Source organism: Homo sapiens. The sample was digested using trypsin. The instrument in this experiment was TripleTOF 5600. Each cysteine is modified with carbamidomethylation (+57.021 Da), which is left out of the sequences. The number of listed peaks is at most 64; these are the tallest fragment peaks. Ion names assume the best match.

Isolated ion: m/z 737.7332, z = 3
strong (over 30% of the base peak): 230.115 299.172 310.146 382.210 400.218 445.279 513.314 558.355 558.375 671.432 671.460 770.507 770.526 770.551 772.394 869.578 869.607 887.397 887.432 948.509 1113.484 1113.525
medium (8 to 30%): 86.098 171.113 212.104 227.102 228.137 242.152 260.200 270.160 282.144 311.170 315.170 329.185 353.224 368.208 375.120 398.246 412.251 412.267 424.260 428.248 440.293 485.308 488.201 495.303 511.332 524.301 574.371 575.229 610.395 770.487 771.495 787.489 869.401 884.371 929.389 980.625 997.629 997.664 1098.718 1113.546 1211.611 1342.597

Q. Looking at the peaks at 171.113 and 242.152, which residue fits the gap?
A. gap=71.039; residue=alanine (A); residue mass=71.037

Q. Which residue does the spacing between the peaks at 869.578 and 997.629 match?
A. Between the peaks lies a gap of 128.051, matching glutamine (Q), for which the residue mass is 128.059.

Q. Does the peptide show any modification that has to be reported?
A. No, there is none to report.

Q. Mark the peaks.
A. y2 +IK = 260.20; y4 +NA = 445.28; y5 +I = 558.36; y6 +L = 671.43; y7 +V = 770.51; y8 +V = 869.58; y9 +Q = 997.63; b2 +LG = 171.11; b3 +A = 242.15; b5 +AS = 400.22; b9 = 772.39; b10 +D = 887.40; b12 +PE = 1113.53; b14 +TQ = 1342.60; y4-NH3 = 428.25; y9-NH3 = 980.63; b5-H2O = 382.21; b10-H2O = 869.40; int AAS-H2O = 212.10; int AAS = 230.12; int INA = 299.17; int LINA = 412.25; immonium L/I = 86.10

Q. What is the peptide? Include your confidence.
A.
1) LGAASLGSDDPETQVVLINAIK (98%)

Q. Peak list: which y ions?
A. y2, y4, y5, y6, y7, y8 and y9.

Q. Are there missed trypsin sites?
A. The peptide contains none.

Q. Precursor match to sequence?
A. Calculated m/z 737.7338 implies an error of -0.7 ppm.

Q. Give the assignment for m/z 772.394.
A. That's b9 at m/z 772.394, in other words the first 9 residues (LGAASLGSD), charge 1+.